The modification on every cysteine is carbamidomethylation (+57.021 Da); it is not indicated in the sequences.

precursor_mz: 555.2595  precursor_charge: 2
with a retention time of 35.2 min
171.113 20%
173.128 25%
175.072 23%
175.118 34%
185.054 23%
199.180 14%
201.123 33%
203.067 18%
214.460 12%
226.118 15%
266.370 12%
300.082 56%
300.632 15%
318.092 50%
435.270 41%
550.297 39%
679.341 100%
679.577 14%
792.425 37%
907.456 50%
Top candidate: DSDIEDFLR (almost certain)
Calculated monoisotopic mass: 1108.5037 Da | Precursor error: +0.7 ppm | Share of listed intensity explained: 75% | Backbone bonds with an ion: 6 of 8 | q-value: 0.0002
What each peak is:
175.118 y1+
435.270 y3+
550.297 y4+
679.341 y5+
792.425 y6+
907.456 y7+
203.067 b2+
318.092 b3+
185.054 b2-H2O+
300.082 b3-H2O+
175.072 a2+

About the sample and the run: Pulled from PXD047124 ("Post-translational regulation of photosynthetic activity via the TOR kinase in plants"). The sample was obtained from Nicotiana benthamiana. Sample conditions: material: leaf; treatment: biotin labelling; extract: streptavidin enrichment of biotinylated proteins. The protease used was trypsin. Fragmentation was carried out by HCD, with Q Exactive as the instrument.